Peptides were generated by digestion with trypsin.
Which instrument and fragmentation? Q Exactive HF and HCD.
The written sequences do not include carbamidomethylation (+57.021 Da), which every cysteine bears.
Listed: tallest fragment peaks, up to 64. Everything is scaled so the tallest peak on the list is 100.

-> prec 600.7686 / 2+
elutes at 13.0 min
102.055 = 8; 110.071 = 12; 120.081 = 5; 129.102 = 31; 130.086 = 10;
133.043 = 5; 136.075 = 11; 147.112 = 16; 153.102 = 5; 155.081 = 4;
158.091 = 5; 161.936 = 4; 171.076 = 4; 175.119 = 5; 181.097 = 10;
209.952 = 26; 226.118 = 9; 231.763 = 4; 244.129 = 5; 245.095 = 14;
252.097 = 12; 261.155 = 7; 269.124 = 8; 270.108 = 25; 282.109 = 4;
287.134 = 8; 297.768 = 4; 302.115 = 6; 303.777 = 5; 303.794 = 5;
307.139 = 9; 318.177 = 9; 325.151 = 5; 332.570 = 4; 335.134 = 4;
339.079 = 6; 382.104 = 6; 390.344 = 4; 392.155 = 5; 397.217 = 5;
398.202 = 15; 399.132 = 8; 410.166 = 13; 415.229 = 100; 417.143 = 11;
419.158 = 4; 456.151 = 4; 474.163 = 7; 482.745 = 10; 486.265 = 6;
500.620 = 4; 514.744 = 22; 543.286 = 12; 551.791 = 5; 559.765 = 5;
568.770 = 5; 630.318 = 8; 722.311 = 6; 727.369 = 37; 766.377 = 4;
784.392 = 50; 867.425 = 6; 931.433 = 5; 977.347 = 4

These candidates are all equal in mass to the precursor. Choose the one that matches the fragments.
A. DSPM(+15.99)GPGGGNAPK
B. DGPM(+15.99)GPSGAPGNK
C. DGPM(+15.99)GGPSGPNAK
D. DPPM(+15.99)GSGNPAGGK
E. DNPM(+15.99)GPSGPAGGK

It's B: DGPM(+15.99)GPSGAPGNK. b and y ions that find a matching peak: 3 for A, 14 for B, 9 for C, 3 for D and 5 for E.

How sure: 0.99
Assignments: 147.112 y1 +K; 261.155 y2 +N; 318.177 y3 +G; 415.229 y4 +P; 486.265 y5 +A; 543.286 y6 +G; 630.318 y7 +S; 727.369 y8 +P; 784.392 y9 +G; 931.433 y10 +M(+15.99); 514.744 y11^2 +P; 270.108 b3 +DGP; 417.143 b4 +M(+15.99); 474.163 b5 +G; 129.102 y1-H2O; 130.086 y1-NH3; 244.129 y2-NH3; 397.217 y4-H2O; 398.202 y4-NH3; 766.377 y9-H2O; 867.425 y10-CH4SO; 482.745 y11-CH4SO^2; 252.097 b3-H2O; 399.132 b4-H2O; 410.166 b5-CH4SO; 456.151 b5-H2O; 722.311 b9-CH4SO; 568.770 precursor-CH4SO^2; 155.081 GP internal; 226.118 GAP internal; 245.095 PM(+15.99) internal; 269.124 PGN internal; 302.115 GPM(+15.99) internal